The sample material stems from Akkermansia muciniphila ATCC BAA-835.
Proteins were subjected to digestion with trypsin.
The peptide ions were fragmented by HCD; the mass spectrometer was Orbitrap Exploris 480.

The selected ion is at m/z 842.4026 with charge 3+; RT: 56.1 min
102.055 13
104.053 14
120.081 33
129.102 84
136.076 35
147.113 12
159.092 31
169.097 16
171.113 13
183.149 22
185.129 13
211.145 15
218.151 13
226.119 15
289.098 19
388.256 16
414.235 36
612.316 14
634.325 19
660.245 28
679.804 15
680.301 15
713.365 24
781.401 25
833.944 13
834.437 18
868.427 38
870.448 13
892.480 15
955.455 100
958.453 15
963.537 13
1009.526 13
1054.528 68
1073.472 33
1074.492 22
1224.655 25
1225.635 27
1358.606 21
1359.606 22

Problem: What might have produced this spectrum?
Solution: DKVAPMAMNDPMGIVSSFMDAVAK (confidence 0.99)

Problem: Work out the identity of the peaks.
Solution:
ion	m/z
imm(M)	104.053
imm(F)	120.081
y1-H2O	129.102
y1	147.113
internal AP	169.097
internal VA	171.113
y2	218.151
b2-H2O	226.119
y4	388.256
b4	414.235
y6	634.325
internal PMAMND	660.245
b13(2+)	679.804
b13(2+) M+1	680.301
b7	713.365
y7	781.401
y8	868.427
y9	955.455
b9	958.453
y10	1054.528
b10	1073.472
b13	1358.606
b13 M+1	1359.606

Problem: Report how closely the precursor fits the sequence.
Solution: The theoretical value, m/z 842.4017, yields a relative error of +1.0 ppm.

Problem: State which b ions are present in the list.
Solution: b4, b7, b9, b10 and b13.

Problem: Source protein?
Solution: OmpA/MotB domain protein (Amuc_0682, B2UPY4), residues 187 to 210.